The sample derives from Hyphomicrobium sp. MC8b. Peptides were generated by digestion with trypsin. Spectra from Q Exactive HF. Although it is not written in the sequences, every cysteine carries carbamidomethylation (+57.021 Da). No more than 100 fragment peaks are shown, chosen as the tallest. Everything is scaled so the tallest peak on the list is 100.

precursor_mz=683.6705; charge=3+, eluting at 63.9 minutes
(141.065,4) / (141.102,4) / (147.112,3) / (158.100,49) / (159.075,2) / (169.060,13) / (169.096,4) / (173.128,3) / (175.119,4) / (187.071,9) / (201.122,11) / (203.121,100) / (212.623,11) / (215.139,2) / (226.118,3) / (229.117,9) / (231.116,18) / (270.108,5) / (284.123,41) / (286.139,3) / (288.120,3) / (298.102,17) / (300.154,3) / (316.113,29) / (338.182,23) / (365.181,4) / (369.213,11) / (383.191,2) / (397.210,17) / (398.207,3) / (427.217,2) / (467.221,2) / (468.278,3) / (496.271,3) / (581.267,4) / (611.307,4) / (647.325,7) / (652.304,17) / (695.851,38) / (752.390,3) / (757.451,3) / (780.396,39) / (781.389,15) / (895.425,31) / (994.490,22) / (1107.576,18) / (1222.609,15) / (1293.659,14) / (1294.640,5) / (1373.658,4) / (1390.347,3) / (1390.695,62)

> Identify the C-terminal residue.
Arginine, written R.

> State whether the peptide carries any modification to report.
None.

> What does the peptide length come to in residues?
It contains 18 residues.

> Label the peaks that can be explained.
- y1+ +R, 175.119
- y2+ +Y, 338.182
- y3+ +E, 467.221
- y4+ +N, 581.267
- y5+ +A, 652.304
- y6+ +K, 780.396
- y7+ +D, 895.425
- y8+ +V, 994.490
- y9+ +L, 1107.576
- y10+ +D, 1222.609
- y11++ +A, 647.325
- y12+ +P, 1390.695
- y12++, 695.851
- y13++ +I, 752.390
- b2+ +MV, 231.116
- y12-NH3+, 1373.658
- a2+, 203.121
- internal PA-CO, 141.102
- internal EG-CO, 159.075
- internal EG-H2O, 169.060
- internal PA, 169.096
- internal EG, 187.071
- internal VE-CO, 201.122
- internal VE, 229.117
- internal PAD, 284.123
- internal VEG, 286.139
- internal EGE-H2O, 298.102
- internal GEI, 300.154
- internal EGE, 316.113
- internal GEIP, 397.210

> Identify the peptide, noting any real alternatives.
MVEGEIPADLVDKANEYR (99%)